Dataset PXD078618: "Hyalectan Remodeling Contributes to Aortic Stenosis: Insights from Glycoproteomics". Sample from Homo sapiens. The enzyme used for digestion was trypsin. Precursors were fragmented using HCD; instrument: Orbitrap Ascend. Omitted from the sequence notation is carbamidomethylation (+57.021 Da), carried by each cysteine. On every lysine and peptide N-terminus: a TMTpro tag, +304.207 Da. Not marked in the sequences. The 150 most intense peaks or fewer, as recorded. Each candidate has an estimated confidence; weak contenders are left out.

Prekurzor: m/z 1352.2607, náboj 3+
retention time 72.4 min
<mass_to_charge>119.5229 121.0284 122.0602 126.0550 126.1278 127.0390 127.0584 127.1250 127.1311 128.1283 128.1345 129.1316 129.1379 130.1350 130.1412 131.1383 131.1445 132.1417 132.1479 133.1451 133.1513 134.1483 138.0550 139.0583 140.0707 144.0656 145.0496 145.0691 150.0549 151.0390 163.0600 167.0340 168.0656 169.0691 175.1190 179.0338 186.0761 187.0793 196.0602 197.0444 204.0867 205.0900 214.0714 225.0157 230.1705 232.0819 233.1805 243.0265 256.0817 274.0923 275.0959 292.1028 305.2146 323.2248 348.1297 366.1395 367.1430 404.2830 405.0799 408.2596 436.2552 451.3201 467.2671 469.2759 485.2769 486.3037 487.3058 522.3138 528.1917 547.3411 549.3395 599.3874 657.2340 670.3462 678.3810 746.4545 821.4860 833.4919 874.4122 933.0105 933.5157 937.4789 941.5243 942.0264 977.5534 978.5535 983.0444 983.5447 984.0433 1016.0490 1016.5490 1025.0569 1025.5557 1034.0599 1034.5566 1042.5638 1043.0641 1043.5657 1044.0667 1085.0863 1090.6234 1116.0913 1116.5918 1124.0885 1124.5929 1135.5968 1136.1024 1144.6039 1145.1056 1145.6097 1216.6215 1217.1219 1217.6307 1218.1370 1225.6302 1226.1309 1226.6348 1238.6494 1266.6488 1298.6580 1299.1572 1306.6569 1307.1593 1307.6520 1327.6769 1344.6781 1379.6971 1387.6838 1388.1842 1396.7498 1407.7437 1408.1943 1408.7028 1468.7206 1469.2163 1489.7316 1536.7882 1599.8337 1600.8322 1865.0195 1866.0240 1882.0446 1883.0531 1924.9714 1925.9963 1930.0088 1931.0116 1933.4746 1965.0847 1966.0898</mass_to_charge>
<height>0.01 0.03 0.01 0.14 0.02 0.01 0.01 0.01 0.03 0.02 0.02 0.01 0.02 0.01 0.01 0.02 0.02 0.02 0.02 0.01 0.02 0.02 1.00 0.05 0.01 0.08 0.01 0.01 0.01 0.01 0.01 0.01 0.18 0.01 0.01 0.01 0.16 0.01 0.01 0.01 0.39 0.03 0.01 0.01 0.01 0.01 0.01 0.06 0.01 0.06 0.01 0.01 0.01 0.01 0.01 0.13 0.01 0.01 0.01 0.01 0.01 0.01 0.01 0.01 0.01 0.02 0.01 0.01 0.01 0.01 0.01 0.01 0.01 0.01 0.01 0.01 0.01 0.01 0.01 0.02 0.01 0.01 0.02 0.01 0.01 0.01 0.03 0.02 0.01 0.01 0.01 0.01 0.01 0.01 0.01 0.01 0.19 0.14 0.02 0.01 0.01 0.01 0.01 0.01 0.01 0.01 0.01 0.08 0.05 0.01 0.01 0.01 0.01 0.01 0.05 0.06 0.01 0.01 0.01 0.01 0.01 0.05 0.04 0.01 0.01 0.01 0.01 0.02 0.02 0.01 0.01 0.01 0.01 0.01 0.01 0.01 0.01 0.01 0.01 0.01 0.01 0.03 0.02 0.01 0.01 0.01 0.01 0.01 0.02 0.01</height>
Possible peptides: {"MIENGSLSFLPTLR carrying about 2173 Da of N-glycan of unsettled composition": "90%"}
Interpreted peaks: reporter ion at 126.1278, reporter ion at 127.1250, reporter ion at 127.1311, reporter ion at 128.1283, reporter ion at 128.1345, reporter ion at 129.1316, reporter ion at 129.1379, reporter ion at 130.1350, reporter ion at 130.1412, reporter ion at 131.1383, reporter ion at 131.1445, reporter ion at 132.1417, reporter ion at 132.1479, reporter ion at 133.1451, reporter ion at 133.1513, reporter ion at 134.1483, oxonium HexNAc fragment at 138.0550, oxonium HexNAc fragment M+1 at 139.0583, oxonium HexNAc fragment at 144.0656, oxonium HexNAc fragment M+1 at 145.0691, oxonium HexNAc-2H2O at 168.0656, oxonium HexNAc-2H2O M+1 at 169.0691, y1 at 175.1190, oxonium HexNAc-H2O at 186.0761, oxonium HexNAc-H2O M+1 at 187.0793, oxonium HexNAc at 204.0867, oxonium HexNAc M+1 at 205.0900, cleaved tag at 305.2146, oxonium HexHexNAc at 366.1395, oxonium HexHexNAc M+1 at 367.1430, b1 at 436.2552, y4 at 486.3037, y4 M+1 at 487.3058, oxonium Hex2HexNAc at 528.1917, Y0++ at 941.5243, Y0++ M+1 at 942.0264, Y1++ at 1043.0641, Y1++ M+1 at 1043.5657, Y1++ M+2 at 1044.0667, Y2++ at 1144.6039, Y2++ M+1 at 1145.1056, Y2++ M+2 at 1145.6097, Y3++ at 1225.6302, Y3++ M+1 at 1226.1309, Y3++ M+2 at 1226.6348, Y4++ at 1306.6569, Y4++ M+1 at 1307.1593, Y4++ M+2 at 1307.6520, Y5++ at 1387.6838, Y5++ M+1 at 1388.1842, Y0 at 1882.0446, Y0 M+1 at 1883.0531